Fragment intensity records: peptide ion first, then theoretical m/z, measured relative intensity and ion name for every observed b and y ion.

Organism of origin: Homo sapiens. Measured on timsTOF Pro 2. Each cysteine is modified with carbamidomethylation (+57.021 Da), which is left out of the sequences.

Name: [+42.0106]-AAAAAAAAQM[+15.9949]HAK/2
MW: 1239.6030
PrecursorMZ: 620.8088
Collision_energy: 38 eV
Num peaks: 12
256.129 28 b3
327.166 60 b4
398.203 100 b5
469.241 40 b6
540.278 22 b7
611.315 12 b8
701.340 18 y6
772.377 34 y7
843.414 16 y8
914.451 22 y9
985.488 23 y10
1056.526 25 y11

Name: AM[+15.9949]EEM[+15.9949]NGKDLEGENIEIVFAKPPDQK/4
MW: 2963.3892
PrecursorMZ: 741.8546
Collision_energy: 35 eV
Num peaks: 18
275.171 78 y2
465.756 68 y8^2
487.251 45 y4
515.290 63 y9^2
576.239 53 b10^2
584.304 58 y5
692.895 79 y12^2
712.399 69 y6
733.792 61 b13^2
738.243 30 b6
749.917 56 y13^2
783.436 55 y7
842.949 100 y15^2
907.470 69 y16^2
911.877 60 b16^2
930.504 97 y8
968.419 74 b17^2
1017.953 59 b18^2

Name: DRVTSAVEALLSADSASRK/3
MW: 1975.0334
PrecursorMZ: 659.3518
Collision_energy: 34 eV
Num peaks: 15
411.209 59 y8^2
461.283 47 y4
521.780 58 b10^2
548.315 48 y5
559.283 21 b5
630.321 40 b6
663.342 16 y6
729.389 51 b7
734.379 26 y7
821.411 88 y8
858.432 80 b8
929.469 54 b9
934.495 100 y9
1042.553 43 b10
1047.579 40 y10

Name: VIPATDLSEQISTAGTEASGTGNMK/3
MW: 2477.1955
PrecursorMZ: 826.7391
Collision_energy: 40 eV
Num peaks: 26
310.213 25 b3
392.196 15 y3
449.218 38 y4
482.297 31 b5
526.737 56 y11^2
550.265 40 y5
562.256 35 y12^2
607.287 31 y6
694.319 59 y7
710.408 21 b7
765.356 64 y8
797.440 18 b8
894.399 45 y9
926.483 16 b9
941.447 24 y19^2
995.446 38 y10
1052.468 100 y11
1054.542 15 b10
1123.505 13 y12
1133.529 21 y23^2
1167.626 12 b11
1224.552 17 y13
1254.658 22 b12
1311.584 23 y14
1355.705 26 b13
1424.669 7 y15

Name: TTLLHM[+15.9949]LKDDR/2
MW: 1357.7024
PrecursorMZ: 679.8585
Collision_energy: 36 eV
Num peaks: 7
290.146 100 y2
533.268 32 y4
566.330 53 b5
713.365 33 b6
793.387 22 y6
930.446 34 y7
1184.598 32 b10